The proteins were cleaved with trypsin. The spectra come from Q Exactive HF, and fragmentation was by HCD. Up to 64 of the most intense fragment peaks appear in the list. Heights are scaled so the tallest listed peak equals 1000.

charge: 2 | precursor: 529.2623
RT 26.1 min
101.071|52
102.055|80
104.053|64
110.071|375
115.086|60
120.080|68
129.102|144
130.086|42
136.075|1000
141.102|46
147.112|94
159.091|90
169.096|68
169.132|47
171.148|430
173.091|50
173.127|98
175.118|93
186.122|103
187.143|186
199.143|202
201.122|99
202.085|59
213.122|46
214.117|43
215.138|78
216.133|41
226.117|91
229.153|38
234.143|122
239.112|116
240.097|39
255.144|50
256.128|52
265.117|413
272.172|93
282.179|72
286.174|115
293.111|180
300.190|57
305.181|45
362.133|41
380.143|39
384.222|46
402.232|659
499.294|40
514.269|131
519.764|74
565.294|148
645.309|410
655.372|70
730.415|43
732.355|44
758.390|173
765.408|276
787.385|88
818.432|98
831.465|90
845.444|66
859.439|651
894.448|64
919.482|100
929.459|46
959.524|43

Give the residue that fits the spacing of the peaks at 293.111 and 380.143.
Between the peaks lies a gap of 87.032, matching serine (S), for which the residue mass is 87.032.

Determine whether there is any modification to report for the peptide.
No modifications to list.

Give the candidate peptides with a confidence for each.
* YESLYPASK [secure, 99%]

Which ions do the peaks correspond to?
136.075 immonium Y; 402.232 y4; 265.117 a2; 765.408 y7; 293.111 b2; 565.294 y5; 129.102 y1-H2O; 234.143 y2; 147.112 y1; 102.055 immonium E; 894.448 y8; 256.128 PAS internal; 384.222 y4-H2O; 305.181 y3; 130.086 y1-NH3; 216.133 y2-H2O; 362.133 b3-H2O; 380.143 b3